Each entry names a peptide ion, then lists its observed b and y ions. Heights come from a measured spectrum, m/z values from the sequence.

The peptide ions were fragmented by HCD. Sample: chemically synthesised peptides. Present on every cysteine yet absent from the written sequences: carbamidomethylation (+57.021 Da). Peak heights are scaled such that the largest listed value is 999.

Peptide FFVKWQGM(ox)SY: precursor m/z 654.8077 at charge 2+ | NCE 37
182.081 / 699 <y1>
269.113 / 579 <y2>
295.144 / 999 <b2>
394.213 / 120 <b3>
416.149 / 60 <y3>
447.237 / 20 <b7^2>
473.170 / 20 <y4>
522.307 / 30 <b4>
708.387 / 140 <b5>
787.308 / 60 <y6>
836.445 / 40 <b6>
893.467 / 130 <b7>
915.403 / 150 <y7>
1014.471 / 100 <y8>
1161.540 / 20 <y9>

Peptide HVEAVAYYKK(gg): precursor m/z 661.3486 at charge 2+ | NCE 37
237.135 / 999 <b2>
261.156 / 689 <y1>
366.177 / 240 <b3>
389.251 / 939 <y2>
437.214 / 350 <b4>
536.283 / 220 <b5>
552.314 / 519 <y3>
607.320 / 420 <b6>
715.377 / 230 <y4>
770.383 / 220 <b7>
786.414 / 170 <y5>
885.483 / 90 <y6>
933.446 / 60 <b8>
956.520 / 80 <y7>
1085.563 / 250 <y8>
1184.631 / 110 <y9>

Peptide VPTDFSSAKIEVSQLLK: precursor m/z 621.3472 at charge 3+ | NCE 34
147.113 / 369 <y1>
197.128 / 246 <b2>
260.197 / 307 <y2>
298.176 / 31 <b3>
373.281 / 138 <y3>
413.203 / 61 <b4>
465.287 / 31 <y8^2>
501.340 / 61 <y4>
523.779 / 15 <b10^2>
529.334 / 108 <y9^2>
560.271 / 31 <b5>
564.853 / 46 <y10^2>
608.369 / 77 <y11^2>
637.835 / 31 <b12^2>
647.304 / 31 <b6>
651.885 / 215 <y12^2>
687.440 / 323 <y6>
725.419 / 338 <y13^2>
745.380 / 15 <b14^2>
782.933 / 554 <y14^2>
805.373 / 46 <b8>
816.483 / 569 <y7>
833.457 / 999 <y15^2>
881.983 / 538 <y16^2>
929.567 / 369 <y8>
933.468 / 31 <b9>
1057.662 / 108 <y9>
1128.699 / 46 <y10>
1175.594 / 31 <b11>
1215.731 / 46 <y11>
1302.763 / 46 <y12>

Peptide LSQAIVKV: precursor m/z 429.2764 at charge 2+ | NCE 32
118.086 / 90 <y1>
201.123 / 270 <b2>
229.670 / 40 <y4^2>
246.181 / 999 <y2>
329.182 / 90 <b3>
329.218 / 10 <y6^2>
345.250 / 509 <y3>
372.734 / 10 <y7^2>
400.219 / 599 <b4>
458.334 / 200 <y4>
513.303 / 50 <b5>
529.371 / 420 <y5>
612.372 / 10 <b6>
657.429 / 180 <y6>
744.461 / 559 <y7>

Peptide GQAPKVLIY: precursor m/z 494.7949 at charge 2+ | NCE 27
182.081 / 999 <y1>
186.087 / 919 <b2>
257.124 / 340 <b3>
295.165 / 250 <y2>
347.716 / 60 <b7^2>
366.736 / 60 <y6^2>
402.255 / 20 <y7^2>
404.258 / 20 <b8^2>
507.318 / 10 <y4>
581.341 / 140 <b6>
635.413 / 40 <y5>
694.425 / 999 <b7>
732.465 / 699 <y6>
803.503 / 500 <y7>
807.509 / 639 <b8>

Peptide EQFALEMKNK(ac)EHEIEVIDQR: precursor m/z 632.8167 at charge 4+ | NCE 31
175.119 / 50 <y1>
258.108 / 70 <b2>
266.148 / 20 <y4^2>
303.178 / 999 <y2>
405.177 / 10 <b3>
418.204 / 180 <y3>
531.289 / 200 <y4>
560.629 / 30 <y13^3>
569.796 / 40 <y9^2>
604.309 / 50 <y14^3>
630.357 / 140 <y5>
634.318 / 10 <y10^2>
647.323 / 60 <y15^3>
685.018 / 150 <y16^3>
708.697 / 220 <y17^3>
719.370 / 40 <y11^2>
757.719 / 190 <y18^3>
759.400 / 200 <y6>
776.392 / 160 <y12^2>
840.439 / 110 <y13^2>
872.484 / 160 <y7>
905.959 / 140 <y14^2>
970.481 / 90 <y15^2>
1001.526 / 90 <y8>
1027.023 / 60 <y16^2>
1138.585 / 40 <y9>

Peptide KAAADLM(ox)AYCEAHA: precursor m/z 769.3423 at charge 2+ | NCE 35
200.139 / 150 <b2>
227.114 / 999 <y2>
271.176 / 140 <b3>
298.151 / 260 <y3>
342.214 / 160 <b4>
359.184 / 30 <b7^2>
394.702 / 30 <b8^2>
427.194 / 90 <y4>
457.241 / 220 <b5>
570.325 / 120 <b6>
587.224 / 230 <y5>
634.258 / 20 <y11^2>
717.360 / 50 <b7>
724.818 / 30 <b13^2>
750.288 / 190 <y6>
788.397 / 110 <b8>
821.325 / 210 <y7>
951.460 / 60 <b9>
968.360 / 80 <y8>
1081.444 / 60 <y9>
1111.491 / 20 <b10>
1196.471 / 50 <y10>
1240.534 / 40 <b11>
1267.508 / 30 <y11>
1311.571 / 50 <b12>
1338.545 / 40 <y12>

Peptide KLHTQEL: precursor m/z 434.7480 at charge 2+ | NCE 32
132.102 / 999 <y1>
240.650 / 185 <b4^2>
242.186 / 206 <b2>
304.679 / 206 <b5^2>
369.201 / 434 <b6^2>
379.245 / 391 <b3>
480.293 / 109 <b4>
490.251 / 109 <y4>
608.352 / 326 <b5>
627.310 / 130 <y5>
737.394 / 337 <b6>

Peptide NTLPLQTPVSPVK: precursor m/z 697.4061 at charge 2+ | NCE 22
147.113 / 30 <y1>
216.098 / 210 <b2>
329.182 / 190 <b3>
343.234 / 20 <y3>
430.266 / 20 <y4>
533.319 / 350 <y10^2>
589.861 / 250 <y11^2>
626.387 / 60 <y6>
667.377 / 20 <b6>
727.435 / 70 <y7>
768.425 / 20 <b7>
855.493 / 40 <y8>
968.578 / 30 <y9>
1051.578 / 10 <b10>
1065.630 / 999 <y10>
1178.714 / 60 <y11>

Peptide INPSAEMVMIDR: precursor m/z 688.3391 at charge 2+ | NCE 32
175.119 / 220 <y1>
228.134 / 270 <b2>
290.146 / 70 <y2>
403.230 / 70 <y3>
534.270 / 230 <y4>
574.776 / 609 <y10^2>
633.339 / 260 <y5>
764.379 / 320 <y6>
893.422 / 310 <y7>
964.459 / 470 <y8>
1051.491 / 529 <y9>
1148.544 / 999 <y10>
1262.587 / 40 <y11>

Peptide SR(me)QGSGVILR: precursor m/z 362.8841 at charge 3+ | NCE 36
175.119 / 769 <y1>
201.147 / 20 <y3^2>
258.156 / 120 <b2>
288.203 / 649 <y2>
386.215 / 60 <b3>
401.287 / 999 <y3>
415.248 / 110 <y8^2>
443.236 / 130 <b4>
500.355 / 110 <y4>
530.268 / 60 <b5>
557.377 / 240 <y5>
587.290 / 470 <b6>
644.409 / 30 <y6>
686.358 / 50 <b7>

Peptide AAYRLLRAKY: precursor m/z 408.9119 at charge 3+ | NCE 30
143.081 / 80 <b2>
182.081 / 130 <y1>
310.176 / 10 <y2>
422.761 / 70 <b7^2>
458.280 / 20 <b8^2>
460.295 / 90 <y7^2>
462.246 / 20 <b4>
522.327 / 490 <b9^2>
537.314 / 30 <y4>
541.827 / 639 <y8^2>
575.330 / 20 <b5>
577.346 / 999 <y9^2>
650.398 / 20 <y5>
688.414 / 10 <b6>
763.482 / 40 <y6>